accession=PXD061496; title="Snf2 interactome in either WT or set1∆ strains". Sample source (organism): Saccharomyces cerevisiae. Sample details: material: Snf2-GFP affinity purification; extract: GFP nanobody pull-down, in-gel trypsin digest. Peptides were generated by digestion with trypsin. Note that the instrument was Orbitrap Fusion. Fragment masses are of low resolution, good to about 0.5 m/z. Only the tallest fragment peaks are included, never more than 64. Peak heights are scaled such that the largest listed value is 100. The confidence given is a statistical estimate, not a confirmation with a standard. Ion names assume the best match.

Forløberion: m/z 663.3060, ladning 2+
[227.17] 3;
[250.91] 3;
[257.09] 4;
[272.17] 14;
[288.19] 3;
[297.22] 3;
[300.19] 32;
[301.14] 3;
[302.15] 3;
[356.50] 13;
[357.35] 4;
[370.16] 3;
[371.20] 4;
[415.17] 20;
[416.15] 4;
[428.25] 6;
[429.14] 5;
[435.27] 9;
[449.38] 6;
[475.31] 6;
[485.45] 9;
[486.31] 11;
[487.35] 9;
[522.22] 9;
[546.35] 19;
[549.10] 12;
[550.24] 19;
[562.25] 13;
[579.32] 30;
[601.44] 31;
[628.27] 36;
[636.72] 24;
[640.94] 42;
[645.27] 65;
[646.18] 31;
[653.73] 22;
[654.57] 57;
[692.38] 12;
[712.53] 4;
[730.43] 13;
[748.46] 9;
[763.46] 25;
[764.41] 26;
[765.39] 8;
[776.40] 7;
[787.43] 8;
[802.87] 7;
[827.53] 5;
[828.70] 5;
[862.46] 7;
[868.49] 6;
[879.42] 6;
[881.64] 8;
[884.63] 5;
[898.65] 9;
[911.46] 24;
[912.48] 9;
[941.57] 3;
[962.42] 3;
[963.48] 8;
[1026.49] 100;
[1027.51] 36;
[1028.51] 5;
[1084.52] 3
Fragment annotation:
y2	288.19
y3	435.27
y4	550.24
y6	764.41
y7	911.46
y8	1026.49
b2	300.19
b3	415.17
b4	562.25
b6	776.40
a2	272.17
p-H2O²⁺	654.57
b3 isotope	416.15
y6 isotope	765.39
y7 isotope	912.48
y8 isotope	1027.51
Candidates:
#1 [Carbamidomethyl]-IEDFVDDM[Oxidation]LR 0.35
#2 IE[Carbamidomethyl]DFVDDM[Oxidation]LR 0.35
#3 none of these 0.30
The doubt is over which residue is modified.
Precursor neutral mass: 1324.597 Da